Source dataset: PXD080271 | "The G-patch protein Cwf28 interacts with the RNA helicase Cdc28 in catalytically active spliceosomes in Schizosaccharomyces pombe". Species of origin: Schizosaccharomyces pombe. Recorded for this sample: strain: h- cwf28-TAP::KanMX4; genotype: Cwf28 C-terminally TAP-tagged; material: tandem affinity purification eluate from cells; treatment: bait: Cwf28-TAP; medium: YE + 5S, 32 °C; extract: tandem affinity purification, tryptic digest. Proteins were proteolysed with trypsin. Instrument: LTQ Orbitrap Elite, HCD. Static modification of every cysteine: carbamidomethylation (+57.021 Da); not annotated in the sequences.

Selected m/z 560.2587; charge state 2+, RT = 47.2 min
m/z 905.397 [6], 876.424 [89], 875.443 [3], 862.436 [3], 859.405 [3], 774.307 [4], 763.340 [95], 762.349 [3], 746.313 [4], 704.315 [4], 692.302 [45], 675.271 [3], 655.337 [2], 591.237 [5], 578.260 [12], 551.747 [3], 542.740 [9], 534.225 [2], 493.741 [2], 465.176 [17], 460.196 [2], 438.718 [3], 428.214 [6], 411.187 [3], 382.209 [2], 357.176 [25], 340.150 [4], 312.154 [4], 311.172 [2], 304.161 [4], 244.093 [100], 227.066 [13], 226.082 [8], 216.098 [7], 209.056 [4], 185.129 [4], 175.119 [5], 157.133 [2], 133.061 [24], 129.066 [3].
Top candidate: no confident match
Neutral mass: 1118.503 Da